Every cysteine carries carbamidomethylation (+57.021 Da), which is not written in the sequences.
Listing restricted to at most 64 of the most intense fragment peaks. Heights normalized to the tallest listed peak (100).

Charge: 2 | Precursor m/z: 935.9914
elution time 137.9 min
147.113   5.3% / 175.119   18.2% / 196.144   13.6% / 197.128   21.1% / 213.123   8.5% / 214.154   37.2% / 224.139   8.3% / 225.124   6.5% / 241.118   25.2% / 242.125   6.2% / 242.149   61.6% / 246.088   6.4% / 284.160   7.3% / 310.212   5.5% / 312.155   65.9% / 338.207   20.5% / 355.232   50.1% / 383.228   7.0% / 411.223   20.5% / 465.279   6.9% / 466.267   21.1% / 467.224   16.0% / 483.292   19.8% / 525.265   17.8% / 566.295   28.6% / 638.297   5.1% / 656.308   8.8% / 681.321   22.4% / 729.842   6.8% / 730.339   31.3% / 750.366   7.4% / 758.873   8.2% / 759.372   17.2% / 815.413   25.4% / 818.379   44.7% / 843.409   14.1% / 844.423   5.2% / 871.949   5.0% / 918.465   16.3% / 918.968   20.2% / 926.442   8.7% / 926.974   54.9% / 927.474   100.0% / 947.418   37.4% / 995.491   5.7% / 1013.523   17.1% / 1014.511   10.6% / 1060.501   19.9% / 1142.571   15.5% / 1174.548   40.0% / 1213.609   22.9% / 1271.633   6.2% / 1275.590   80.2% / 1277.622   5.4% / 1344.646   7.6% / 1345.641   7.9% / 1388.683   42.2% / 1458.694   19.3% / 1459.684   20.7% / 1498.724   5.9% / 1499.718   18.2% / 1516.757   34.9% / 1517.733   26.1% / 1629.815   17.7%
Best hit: QLLQLTNLEHDVYER - 0.90
Mods: none
Elemental formula: C82H131N23O27
Theoretical neutral mass: 1869.9585 Da
Mass error: +5.2 ppm
Residues the ladder does not order: Y13-E14
What each peak is: 175.119 y1; 214.154 a2; 224.139 b2-H2O; 225.124 b2-NH3; 242.149 b2; 338.207 b3-NH3; 355.232 b3; 465.279 b4-H2O; 466.267 b4-NH3; 467.224 y3; 483.292 b4; 566.295 y4; 638.297 y10++; 681.321 y5; 750.366 y12-NH3++; 758.873 y12++; 815.413 y13++; 818.379 y6; 871.949 y14++; 926.974 parent-H2O++; 927.474 parent-NH3++; 947.418 y7; 1060.501 y8; 1174.548 y9; 1275.590 y10; 1388.683 y11; 1498.724 y12-H2O; 1499.718 y12-NH3; 1516.757 y12; 1629.815 y13

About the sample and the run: organism=Homo sapiens. Experimental condition: strain: K562; treatment: none (nuclear proteome); extract: nuclear extract, FASP digest; method: label-free, SAX fractionation; fraction: SAX pH 5. Fragmentation | HCD.